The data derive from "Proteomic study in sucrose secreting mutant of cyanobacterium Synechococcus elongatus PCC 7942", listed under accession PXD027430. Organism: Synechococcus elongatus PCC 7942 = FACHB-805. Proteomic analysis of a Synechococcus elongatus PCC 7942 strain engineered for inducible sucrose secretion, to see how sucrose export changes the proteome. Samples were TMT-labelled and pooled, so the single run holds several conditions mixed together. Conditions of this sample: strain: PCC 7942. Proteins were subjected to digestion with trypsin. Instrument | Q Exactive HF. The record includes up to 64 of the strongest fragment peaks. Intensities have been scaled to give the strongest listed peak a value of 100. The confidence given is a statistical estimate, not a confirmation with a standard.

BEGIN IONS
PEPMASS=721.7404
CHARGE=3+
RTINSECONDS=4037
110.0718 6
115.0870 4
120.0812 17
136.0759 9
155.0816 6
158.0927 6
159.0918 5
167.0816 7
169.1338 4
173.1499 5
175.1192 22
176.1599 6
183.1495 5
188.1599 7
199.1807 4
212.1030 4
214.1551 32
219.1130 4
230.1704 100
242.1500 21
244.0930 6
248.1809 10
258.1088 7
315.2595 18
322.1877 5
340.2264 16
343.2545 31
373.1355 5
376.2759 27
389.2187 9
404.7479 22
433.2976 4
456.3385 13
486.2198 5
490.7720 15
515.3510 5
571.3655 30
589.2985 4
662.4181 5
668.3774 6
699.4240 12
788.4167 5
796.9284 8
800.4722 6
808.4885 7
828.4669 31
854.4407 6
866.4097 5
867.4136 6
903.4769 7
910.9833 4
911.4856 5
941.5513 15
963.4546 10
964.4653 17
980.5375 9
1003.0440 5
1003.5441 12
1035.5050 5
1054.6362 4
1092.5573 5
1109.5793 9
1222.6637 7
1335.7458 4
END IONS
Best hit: [+229.1629]-LIDQELIEGDEFRK[+229.1629], 99%
Mods: a TMT 6/10/11-plex tag on the N-terminus and a TMT 6/10/11-plex tag on K14; Theoretical neutral mass: 2162.1989 Da; Precursor mass error: +0.2 ppm; Explained intensity: 65%; Bond coverage: 11 of 13; Measured neutral mass: 2162.199 Da; Order not fixed by the main ion series: G9-D10, F12-R13
Fragment matches: 376.2759 (y1), 340.2264 (y3^2+), 808.4885 (y4), 404.7479 (y4^2+), 980.5375 (y6), 490.7720 (y6^2+), 1109.5793 (y7), 1222.6637 (y8), 1335.7458 (y9), 668.3774 (y9^2+), 796.9284 (y11^2+), 854.4407 (y12^2+), 910.9833 (y13^2+), 343.2545 (b1), 456.3385 (b2), 571.3655 (b3), 699.4240 (b4), 828.4669 (b5), 941.5513 (b6), 1054.6362 (b7), 515.3510 (y2-NH3), 662.4181 (y3-NH3), 1092.5573 (y7-NH3), 788.4167 (y11-NH3^2+), 315.2595 (a1), 800.4722 (a5), 244.0930 (internal-DQ), 258.1088 (internal-QE), 373.1355 (internal-DQE), 486.2198 (internal-IDQE), 120.0812 (immonium F), 230.1704 (intact tag), 911.4856 (y13^2+ isotope)